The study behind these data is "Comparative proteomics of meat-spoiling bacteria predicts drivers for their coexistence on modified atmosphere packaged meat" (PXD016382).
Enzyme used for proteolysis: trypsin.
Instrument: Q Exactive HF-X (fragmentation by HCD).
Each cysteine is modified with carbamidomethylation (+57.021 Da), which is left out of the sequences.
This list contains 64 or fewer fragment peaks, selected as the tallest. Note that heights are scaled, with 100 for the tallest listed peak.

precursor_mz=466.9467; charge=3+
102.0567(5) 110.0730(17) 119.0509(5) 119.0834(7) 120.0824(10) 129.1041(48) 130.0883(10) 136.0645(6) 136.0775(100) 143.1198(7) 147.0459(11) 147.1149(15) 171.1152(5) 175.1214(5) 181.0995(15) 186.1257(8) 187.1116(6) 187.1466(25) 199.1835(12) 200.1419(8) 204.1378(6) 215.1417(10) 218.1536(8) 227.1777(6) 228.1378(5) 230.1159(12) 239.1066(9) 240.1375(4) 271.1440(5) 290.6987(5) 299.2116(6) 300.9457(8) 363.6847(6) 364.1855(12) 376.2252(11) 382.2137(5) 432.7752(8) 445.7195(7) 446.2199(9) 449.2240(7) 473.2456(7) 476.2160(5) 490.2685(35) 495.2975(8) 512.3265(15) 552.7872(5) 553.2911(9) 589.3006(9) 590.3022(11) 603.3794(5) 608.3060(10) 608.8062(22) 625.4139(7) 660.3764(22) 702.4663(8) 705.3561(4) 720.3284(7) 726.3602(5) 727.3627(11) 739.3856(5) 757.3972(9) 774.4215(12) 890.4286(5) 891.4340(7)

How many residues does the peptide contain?
Its length is 14 residues.

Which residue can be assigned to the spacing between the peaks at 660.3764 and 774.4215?
The gap comes to 114.0451. The residue that fits is asparagine (N), residue mass 114.0429.

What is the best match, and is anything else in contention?
  IKGVNINGLNGTAK, 99%

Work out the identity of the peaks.
y1 +K = 147.1149, y2 +A = 218.1536, y4 +GT = 376.2252, y5 +N = 490.2685, y7 +GL = 660.3764, y8 +N = 774.4215, b3 +IKG = 299.2116, b5 +VN = 512.3265, b6 +I = 625.4139, y1-H2O = 129.1041, y1-NH3 = 130.0883, y2-H2O = 200.1419, y5-NH3 = 473.2456, y8-NH3 = 757.3972, b5-NH3 = 495.2975, internal GTA = 230.1159, internal GVN = 271.1440

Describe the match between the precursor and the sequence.
Taking 466.9403 as the calculated m/z, the error equals +13.7 ppm.

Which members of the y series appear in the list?
y1, y2, y4, y5, y7 and y8.

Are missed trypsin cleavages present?
1; cleavage was missed after K2.

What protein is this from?
ABC transporter permease (RAK27_07310, A0AAW9K214, Carnobacterium maltaromaticum), residues 76 to 89.